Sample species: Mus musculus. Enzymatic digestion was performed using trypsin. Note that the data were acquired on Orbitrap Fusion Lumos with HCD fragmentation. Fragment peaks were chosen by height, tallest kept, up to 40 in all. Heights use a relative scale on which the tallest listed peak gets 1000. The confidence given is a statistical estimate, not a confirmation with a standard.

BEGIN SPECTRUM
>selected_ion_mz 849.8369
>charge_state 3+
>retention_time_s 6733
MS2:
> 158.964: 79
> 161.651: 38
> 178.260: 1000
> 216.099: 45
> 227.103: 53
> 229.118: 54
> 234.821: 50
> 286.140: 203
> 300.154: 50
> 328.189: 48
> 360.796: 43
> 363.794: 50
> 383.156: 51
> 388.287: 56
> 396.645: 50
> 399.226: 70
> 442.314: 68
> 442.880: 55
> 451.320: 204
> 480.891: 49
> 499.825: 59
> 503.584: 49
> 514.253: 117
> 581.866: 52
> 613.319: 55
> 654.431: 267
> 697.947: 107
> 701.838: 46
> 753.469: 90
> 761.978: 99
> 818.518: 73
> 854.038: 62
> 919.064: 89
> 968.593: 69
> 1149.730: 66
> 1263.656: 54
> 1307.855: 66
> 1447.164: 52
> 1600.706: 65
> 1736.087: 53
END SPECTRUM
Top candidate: DGLLDVVEALQSPLVDK[+304.2071]K[+304.2071] 0.99
Precursor mass error: +2.8 ppm; Protein: Acyl-coenzyme A thioesterase 2, mitochondrial (Acot2, Q9QYR9); Species: Mus musculus; Observed mass: 2546.489 Da; Stretches of unproven order: D1-L3, V7-E8, P13-V15
Fragment annotation:
286.140	b3
300.154	int. VEA
328.189	int. LDV
399.226	b4
442.314	y2^2
451.320	y1
499.825	y3^2
514.253	b5
613.319	b6
654.431	y6^2
697.947	y7^2
753.469	y8-NH3^2
761.978	y8^2
818.518	y9^2
854.038	y10^2
1307.855	y6